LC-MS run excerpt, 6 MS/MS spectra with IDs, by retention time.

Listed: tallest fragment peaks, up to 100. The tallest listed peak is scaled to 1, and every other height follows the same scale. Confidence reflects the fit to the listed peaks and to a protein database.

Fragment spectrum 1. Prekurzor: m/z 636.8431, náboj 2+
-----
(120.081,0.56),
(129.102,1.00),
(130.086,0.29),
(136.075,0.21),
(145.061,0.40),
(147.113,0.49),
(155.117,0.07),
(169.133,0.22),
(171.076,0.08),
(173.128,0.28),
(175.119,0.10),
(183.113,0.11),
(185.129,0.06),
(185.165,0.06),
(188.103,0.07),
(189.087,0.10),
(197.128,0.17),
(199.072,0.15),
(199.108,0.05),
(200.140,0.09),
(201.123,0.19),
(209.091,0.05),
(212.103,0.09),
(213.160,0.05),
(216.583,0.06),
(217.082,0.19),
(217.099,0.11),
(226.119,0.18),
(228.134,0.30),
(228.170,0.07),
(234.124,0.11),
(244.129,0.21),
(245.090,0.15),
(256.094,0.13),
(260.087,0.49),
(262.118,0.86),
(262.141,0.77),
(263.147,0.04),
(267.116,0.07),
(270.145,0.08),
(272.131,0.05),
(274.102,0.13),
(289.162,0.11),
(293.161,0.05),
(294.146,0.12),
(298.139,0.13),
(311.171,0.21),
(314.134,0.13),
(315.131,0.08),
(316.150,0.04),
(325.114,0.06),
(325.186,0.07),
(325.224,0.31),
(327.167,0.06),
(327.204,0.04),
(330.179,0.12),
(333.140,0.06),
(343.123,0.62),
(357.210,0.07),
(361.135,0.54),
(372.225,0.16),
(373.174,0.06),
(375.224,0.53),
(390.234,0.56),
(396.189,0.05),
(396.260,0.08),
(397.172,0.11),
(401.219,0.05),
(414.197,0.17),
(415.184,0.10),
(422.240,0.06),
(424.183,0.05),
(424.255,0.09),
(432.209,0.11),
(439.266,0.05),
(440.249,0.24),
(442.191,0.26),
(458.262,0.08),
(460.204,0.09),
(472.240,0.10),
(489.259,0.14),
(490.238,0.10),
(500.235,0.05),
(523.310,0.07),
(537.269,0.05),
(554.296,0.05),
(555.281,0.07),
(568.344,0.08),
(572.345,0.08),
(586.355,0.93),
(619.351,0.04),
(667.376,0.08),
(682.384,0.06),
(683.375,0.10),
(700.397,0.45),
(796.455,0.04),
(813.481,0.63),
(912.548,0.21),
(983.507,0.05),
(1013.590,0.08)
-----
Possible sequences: {"SGDLSPEVSIIR": "90%"}
Error: -0.4 ppm
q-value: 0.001
Source protein: DNA-directed RNA polymerase subunit beta (CAALFM_C101590CA, Q5A8Y5)
Fragment annotation:
y1: 175.119
y7: 813.481
y9: 1013.590
b2: 145.061
b3: 260.087
b4: 373.174
b5: 460.204
y7-NH3: 796.455
b5-H2O: 442.191
a5: 432.209

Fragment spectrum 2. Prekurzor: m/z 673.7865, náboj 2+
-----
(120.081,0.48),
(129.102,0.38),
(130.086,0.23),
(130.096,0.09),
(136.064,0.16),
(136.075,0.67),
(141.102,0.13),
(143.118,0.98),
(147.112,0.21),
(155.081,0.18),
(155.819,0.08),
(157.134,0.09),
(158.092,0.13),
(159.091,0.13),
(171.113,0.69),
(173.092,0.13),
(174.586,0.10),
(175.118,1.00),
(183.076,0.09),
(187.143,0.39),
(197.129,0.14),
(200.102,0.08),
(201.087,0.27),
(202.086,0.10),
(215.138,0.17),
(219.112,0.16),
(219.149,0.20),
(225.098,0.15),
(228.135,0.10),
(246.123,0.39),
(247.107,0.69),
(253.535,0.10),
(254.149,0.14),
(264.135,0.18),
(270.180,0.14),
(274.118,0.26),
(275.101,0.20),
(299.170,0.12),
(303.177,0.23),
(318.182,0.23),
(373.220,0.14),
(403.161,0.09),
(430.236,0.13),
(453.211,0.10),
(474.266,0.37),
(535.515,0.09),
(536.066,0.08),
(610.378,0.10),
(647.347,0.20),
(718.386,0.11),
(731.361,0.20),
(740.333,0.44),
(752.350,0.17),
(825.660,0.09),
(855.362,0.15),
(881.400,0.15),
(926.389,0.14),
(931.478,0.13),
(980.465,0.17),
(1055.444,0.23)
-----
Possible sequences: {"QYEADTWYDR": "99%"}
Error: +0.7 ppm
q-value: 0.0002
Source protein: site-specific DNA-methyltransferase (adenine-specific) (PMI2479, B4EWU6)
Fragment annotation:
y1: 175.118
y3: 453.211
y5: 740.333
y6: 855.362
y7: 926.389
y8: 1055.444
y1-NH3: 158.092
b2-H2O: 274.118
b2-NH3: 275.101
b3-H2O: 403.161
a2: 264.135
imm(Y): 136.075
imm(W): 159.091

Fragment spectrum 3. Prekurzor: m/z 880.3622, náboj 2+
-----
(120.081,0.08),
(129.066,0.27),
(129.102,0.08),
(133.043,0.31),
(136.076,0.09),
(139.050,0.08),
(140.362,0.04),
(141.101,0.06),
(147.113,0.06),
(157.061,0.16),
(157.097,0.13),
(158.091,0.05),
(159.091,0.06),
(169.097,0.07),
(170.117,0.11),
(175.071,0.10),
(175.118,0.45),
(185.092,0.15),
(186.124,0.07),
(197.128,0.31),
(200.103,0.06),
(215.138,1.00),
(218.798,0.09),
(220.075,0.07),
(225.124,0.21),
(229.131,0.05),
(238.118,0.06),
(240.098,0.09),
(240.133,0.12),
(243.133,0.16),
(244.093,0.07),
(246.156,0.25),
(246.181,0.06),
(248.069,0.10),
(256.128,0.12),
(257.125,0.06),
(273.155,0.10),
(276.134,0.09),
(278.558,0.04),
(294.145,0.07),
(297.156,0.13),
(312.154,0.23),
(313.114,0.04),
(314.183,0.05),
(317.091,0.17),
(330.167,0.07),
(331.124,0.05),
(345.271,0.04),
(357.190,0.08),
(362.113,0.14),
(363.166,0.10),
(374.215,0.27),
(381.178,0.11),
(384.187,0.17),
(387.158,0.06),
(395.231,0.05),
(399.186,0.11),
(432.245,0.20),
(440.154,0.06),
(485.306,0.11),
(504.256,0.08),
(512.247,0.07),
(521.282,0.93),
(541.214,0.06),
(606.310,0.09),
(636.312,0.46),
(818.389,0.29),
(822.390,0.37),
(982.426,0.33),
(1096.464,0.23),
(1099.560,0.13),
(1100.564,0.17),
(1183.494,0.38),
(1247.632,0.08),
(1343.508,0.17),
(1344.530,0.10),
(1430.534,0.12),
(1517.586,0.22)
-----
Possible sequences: {"EISSC[+57.0215]SNC[+57.0215]WDFQAR": "99%"}
Error: +0.5 ppm
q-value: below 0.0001
Source protein: Serine--tRNA ligase (serS, B4EV93)
Fragment annotation:
y1: 175.118
y2: 246.156
y3: 374.215
y4: 521.282
y5: 636.312
y6: 822.390
y7: 982.426
y8: 1096.464
y9: 1183.494
y10: 1343.508
y12: 1517.586
b2: 243.133
b3: 330.167
y1-NH3: 158.091
y2-NH3: 229.131
y3-NH3: 357.190
y4-NH3: 504.256
b2-H2O: 225.124
b3-H2O: 312.154
b4-H2O: 399.186
a2: 215.138
SS-H2O internal: 157.061
SS internal: 175.071
QA internal: 200.103
SC[+57.0215]-CO internal: 220.075
SC[+57.0215] internal: 248.069
FQ internal: 276.134
C[+57.0215]SN internal: 362.113
imm(F): 120.081
imm(C(cam)): 133.043
imm(W): 159.091

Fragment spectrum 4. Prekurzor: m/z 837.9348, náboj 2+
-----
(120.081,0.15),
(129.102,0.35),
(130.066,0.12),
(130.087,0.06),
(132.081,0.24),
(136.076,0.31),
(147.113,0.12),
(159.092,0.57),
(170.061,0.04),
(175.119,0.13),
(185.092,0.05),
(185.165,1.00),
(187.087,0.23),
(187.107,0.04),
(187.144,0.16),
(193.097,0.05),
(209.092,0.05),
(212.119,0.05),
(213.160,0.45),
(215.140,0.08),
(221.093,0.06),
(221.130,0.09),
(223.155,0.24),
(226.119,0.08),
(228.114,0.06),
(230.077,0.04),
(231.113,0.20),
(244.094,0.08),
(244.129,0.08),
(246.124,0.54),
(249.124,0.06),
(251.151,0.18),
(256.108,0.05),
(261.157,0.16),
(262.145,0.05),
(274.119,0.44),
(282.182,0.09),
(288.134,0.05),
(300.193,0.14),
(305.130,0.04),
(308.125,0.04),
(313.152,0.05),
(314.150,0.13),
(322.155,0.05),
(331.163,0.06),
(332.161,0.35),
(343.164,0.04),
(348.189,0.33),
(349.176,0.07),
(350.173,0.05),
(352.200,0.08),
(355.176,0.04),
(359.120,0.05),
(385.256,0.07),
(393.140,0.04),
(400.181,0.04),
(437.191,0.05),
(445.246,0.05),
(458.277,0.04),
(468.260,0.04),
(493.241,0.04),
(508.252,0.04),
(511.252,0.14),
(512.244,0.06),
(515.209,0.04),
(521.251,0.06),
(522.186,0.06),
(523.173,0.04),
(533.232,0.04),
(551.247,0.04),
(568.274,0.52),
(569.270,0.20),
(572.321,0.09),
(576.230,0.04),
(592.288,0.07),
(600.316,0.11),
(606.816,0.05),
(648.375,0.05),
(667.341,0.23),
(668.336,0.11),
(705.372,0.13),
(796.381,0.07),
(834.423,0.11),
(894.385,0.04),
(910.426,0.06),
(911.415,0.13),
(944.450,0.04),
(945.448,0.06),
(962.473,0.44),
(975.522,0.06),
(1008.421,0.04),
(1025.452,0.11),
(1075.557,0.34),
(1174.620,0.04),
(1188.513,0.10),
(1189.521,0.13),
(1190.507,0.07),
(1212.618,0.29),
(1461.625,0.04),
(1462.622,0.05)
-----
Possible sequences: {"FTTIHIQELAC[+57.0215]VSR": "99%"}
Error: -0.5 ppm
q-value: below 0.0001
Source protein: DNA-directed RNA polymerase subunit beta (rpoB, B4EYU9)
Fragment annotation:
y1: 175.119
y4: 521.251
y5: 592.288
y6: 705.372
y8: 962.473
y9: 1075.557
y10: 1212.618
y10(2+): 606.816
b2: 249.124
b3: 350.173
b5: 600.316
y8-NH3: 945.448
b2-H2O: 231.113
b3-H2O: 332.161
b4-H2O: 445.246
a2: 221.130
a5: 572.321
TIH internal: 352.200
HIQE internal: 508.252
imm(F): 120.081
Likely interfering peptide: LVSWYDNEVGYSNK [z=2] - y1 147.113, b2 213.160, y2 261.157, b3 300.193, y3 348.189, y4 511.252, y5 568.274, y6 667.341, y7 796.381, y8 910.426, y9 1025.452, y10 1188.513, y12 1461.625

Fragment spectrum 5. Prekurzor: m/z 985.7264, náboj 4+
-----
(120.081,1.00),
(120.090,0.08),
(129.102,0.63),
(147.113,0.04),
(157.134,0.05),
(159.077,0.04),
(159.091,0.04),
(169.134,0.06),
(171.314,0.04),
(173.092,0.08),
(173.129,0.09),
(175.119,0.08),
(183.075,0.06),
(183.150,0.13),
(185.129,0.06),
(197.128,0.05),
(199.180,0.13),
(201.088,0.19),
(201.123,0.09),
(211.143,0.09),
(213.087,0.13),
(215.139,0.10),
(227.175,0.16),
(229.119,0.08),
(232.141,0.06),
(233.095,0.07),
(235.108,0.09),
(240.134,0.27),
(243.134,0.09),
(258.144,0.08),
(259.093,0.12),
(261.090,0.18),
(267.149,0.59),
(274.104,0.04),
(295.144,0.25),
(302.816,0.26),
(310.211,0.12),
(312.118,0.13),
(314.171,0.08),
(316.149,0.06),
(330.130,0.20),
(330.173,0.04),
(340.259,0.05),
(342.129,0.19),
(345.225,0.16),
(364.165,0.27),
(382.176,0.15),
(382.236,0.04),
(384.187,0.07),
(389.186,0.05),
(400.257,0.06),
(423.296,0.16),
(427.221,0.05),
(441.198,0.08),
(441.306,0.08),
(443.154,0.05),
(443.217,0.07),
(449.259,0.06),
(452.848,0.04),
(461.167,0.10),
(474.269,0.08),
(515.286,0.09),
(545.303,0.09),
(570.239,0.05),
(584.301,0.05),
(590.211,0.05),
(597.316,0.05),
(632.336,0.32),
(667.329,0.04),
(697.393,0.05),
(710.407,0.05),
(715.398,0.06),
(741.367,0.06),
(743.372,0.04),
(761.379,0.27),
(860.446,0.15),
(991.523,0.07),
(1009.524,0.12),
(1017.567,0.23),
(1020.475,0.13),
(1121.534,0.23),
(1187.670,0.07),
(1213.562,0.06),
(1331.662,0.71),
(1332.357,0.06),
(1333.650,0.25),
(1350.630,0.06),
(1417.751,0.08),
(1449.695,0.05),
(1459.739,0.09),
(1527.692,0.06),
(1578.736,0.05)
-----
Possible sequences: {"FFSIDGTKLPDEVEEAIEAEMEKPITC[+57.0215]VESAELGR": "90%"}
Error: -1.0 ppm
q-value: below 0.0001
Source protein: Phosphoglucosamine mutase (glmM, B4F2B5)
Fragment annotation:
y1: 175.119
y2: 232.141
y3: 345.225
y4: 474.269
y5: 545.303
y6: 632.336
y7: 761.379
y8: 860.446
y9: 1020.475
y10: 1121.534
y12: 1331.662
b2: 295.144
b3: 382.176
y7-H2O: 743.372
b3-H2O: 364.165
b9-H2O: 991.523
a2: 267.149
AI-CO internal: 157.134
GT internal: 159.077
EA-CO internal: 173.092
SI-CO internal: 173.129
EA-H2O internal: 183.075
LP-CO internal: 183.150
AI internal: 185.129
IT-H2O internal: 197.128
EA internal: 201.088
SI internal: 201.123
LP internal: 211.143
PD internal: 213.087
IT internal: 215.139
ID internal: 229.119
EM-CO internal: 233.095
FS internal: 235.108
EK-H2O internal: 240.134
IE internal: 243.134
EK internal: 258.144
EE internal: 259.093
EM internal: 261.090
DGT internal: 274.104
EEA-H2O internal: 312.118
EAI internal: 314.171
SID internal: 316.149
EEA internal: 330.130
PDE internal: 342.129
MEK internal: 389.186
GTKL internal: 400.257
PDEV internal: 441.198
EEAI internal: 443.217
EAEM internal: 461.167
PDEVE internal: 570.239
imm(F): 120.081
Likely interfering peptide: LIITITEGIPTLDMLTVK [z=2] - y1 147.113, b2 227.175, b3 340.259, b4 441.306, y9 1017.567, y11 1187.670

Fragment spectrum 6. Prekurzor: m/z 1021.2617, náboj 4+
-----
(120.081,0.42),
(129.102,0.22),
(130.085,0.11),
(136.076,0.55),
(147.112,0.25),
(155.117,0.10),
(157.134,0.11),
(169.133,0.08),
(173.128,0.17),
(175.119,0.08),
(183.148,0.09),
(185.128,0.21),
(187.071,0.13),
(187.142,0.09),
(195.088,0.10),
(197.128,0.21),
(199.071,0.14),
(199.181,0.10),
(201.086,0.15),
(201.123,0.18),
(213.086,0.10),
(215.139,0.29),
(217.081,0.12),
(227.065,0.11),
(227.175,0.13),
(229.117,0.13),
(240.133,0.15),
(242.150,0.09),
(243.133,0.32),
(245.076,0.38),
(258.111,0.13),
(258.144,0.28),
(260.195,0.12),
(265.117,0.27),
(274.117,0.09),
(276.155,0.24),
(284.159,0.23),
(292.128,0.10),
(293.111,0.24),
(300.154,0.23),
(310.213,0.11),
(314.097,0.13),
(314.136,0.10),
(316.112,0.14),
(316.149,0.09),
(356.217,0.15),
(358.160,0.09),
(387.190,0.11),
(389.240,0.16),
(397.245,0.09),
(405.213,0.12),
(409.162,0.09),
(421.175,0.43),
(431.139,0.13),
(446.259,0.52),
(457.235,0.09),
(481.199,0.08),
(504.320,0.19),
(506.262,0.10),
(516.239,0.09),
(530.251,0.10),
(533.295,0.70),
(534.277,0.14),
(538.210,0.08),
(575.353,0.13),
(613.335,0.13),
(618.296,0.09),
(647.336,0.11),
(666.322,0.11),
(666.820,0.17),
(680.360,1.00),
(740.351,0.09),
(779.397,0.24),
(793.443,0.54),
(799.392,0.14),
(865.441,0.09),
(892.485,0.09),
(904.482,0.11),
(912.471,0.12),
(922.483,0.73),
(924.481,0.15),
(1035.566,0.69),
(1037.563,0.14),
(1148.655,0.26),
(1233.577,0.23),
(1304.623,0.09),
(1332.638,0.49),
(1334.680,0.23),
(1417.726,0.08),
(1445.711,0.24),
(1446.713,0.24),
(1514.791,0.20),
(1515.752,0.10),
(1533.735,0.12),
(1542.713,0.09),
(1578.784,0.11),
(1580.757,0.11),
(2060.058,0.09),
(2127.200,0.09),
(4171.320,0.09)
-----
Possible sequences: {"YEQIDAIRDEVISTLLAEDESLDEGEIIEIFSGLEK": "90%"}
Error: +0.5 ppm
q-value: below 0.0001
Source protein: Polyribonucleotide nucleotidyltransferase (pnp, B4F2C3)
Fragment annotation:
y1: 147.112
y2: 276.155
y3: 389.240
y4: 446.259
y5: 533.295
y6: 680.360
y7: 793.443
y8: 922.483
y9: 1035.566
y10: 1148.655
y14: 1578.784
b2: 293.111
b3: 421.175
b10: 1233.577
b11: 1332.638
b11(2+): 666.820
b12: 1445.711
b18: 2060.058
b28(2+): 1580.757
y1-H2O: 129.102
y1-NH3: 130.085
y2-H2O: 258.144
y8-H2O: 904.482
y13-NH3: 1446.713
b4-H2O: 516.239
b15-NH3(2+): 865.441
a2: 265.117
a12: 1417.726
AI-CO internal: 157.134
IS-CO internal: 173.128
AI internal: 185.128
DA internal: 187.071
TL-CO internal: 187.142
TL-H2O internal: 197.128
ES-H2O internal: 199.071
LL-CO internal: 199.181
AE internal: 201.086
IS internal: 201.123
TL internal: 215.139
ES internal: 217.081
DE-H2O internal: 227.065
LL internal: 227.175
ID internal: 229.117
QI internal: 242.150
EI internal: 243.133
DE internal: 245.076
FSG-H2O internal: 274.117
FSG internal: 292.128
IDA internal: 300.154
AED internal: 316.112
SLD internal: 316.149
EII internal: 356.217
LDE internal: 358.160
IFSG internal: 405.213
DEGE internal: 431.139
imm(F): 120.081
imm(Y): 136.076

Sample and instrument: The study covers Candida albicans and Proteus mirabilis HI4320. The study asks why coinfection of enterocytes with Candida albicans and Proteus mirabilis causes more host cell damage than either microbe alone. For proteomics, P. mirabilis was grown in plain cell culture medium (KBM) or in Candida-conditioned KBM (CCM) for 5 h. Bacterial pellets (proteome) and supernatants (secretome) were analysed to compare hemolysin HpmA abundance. Sample details: strain: HI4320; medium: KBM cell culture medium; treatment: none (unconditioned medium); time: 5 h. Digested with trypsin. Instrument of acquisition: Q Exactive HF.